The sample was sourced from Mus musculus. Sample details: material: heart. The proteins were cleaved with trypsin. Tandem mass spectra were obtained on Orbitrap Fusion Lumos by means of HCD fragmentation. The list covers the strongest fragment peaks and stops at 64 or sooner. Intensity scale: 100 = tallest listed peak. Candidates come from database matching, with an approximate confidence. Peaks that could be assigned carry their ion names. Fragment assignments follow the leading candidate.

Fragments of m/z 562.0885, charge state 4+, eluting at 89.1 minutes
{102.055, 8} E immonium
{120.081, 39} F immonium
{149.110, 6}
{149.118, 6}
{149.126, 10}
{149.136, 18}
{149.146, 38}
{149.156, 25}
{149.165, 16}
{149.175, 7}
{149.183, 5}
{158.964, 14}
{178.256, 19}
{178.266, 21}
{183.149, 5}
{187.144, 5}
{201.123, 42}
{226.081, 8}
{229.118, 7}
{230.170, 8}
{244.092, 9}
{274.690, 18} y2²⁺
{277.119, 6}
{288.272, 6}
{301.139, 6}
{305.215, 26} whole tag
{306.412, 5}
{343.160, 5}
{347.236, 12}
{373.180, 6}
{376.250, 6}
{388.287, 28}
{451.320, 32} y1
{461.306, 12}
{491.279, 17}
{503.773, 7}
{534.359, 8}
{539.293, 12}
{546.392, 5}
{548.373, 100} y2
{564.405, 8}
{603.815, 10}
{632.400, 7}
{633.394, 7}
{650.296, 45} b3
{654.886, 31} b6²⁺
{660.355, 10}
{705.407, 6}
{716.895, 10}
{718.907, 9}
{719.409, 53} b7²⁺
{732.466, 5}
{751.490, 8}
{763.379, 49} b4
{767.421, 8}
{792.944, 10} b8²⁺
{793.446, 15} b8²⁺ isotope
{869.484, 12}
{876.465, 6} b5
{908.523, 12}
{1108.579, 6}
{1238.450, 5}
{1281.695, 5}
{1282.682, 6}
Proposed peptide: (tmtpro)-DDDIIK(tmtpro)EFLPK(tmtpro) (confidence 0.99)
Precursor mass error: +2.7 ppm
Share of listed intensity explained: 44%
Backbone bonds with an ion: 8 of 10
From protein: Lipid droplet-associated hydrolase (Ldah, Q8BVA5)
Location: 253-263
Taxon: Mus musculus
Residues the ladder does not order: D1-D3